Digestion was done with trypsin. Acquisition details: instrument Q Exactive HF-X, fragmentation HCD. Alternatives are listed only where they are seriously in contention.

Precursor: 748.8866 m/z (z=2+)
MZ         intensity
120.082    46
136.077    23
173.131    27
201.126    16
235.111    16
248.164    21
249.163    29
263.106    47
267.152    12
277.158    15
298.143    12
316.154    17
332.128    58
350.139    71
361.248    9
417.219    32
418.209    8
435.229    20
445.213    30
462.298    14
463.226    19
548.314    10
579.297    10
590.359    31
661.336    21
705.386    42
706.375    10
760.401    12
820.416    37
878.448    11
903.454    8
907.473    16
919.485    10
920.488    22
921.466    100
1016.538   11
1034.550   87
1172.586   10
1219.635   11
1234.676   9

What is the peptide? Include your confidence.
FDSILTDN[Deamidated]GATITK
Confidence: secure
Also possible: -

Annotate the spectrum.
y2 at 248.164 | y3 at 361.248 | y4 at 462.298 | y6 at 590.359 | y7 at 705.386 | y8 at 820.416 | y9 at 921.466 | y10 at 1034.550 | y12 at 1234.676 | b2 at 263.106 | b3 at 350.139 | b4 at 463.226 | y9-H2O at 903.454 | y10-H2O at 1016.538 | b3-H2O at 332.128 | b4-H2O at 445.213 | a2 at 235.111 | a4 at 435.229 | internal SI-CO at 173.131 | internal SI at 201.126 | internal DSI-H2O at 298.143 | internal DSI at 316.154 | immonium F at 120.082